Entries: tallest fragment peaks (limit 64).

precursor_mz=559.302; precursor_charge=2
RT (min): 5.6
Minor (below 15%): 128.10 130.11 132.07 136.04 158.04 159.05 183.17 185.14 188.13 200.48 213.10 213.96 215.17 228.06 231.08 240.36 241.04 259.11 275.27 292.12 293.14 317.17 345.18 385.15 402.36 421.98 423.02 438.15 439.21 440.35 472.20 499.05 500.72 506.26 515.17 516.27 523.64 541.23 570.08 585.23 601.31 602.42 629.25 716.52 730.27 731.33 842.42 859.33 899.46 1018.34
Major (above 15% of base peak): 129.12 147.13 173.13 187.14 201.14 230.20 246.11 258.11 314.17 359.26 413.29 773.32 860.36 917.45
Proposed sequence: VTGSGSININR, probability 99%
Mods: none; Elemental formula: C45H80N16O17; Calculated monoisotopic mass: 1116.5887 Da; Explained intensity: 34%; Order not fixed by the main ion series: V1-T2, G5-S6, N8-R11
Assigned peaks: 516.27 is y4, 629.25 is y5, 773.32 is y7, 860.36 is y8, 917.45 is y9, 201.14 is b2, 258.11 is b3, 345.18 is b4, 158.04 is y1-NH3, 385.15 is y3-NH3, 842.42 is y8-H2O, 899.46 is y9-H2O, 183.17 is b2-H2O, 173.13 is a2, 230.20 is a3, 317.17 is a4

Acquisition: The enzyme used for digestion was trypsin. The peptides were measured on Orbitrap Fusion Lumos. Expect fragment mass errors of up to 0.5 m/z.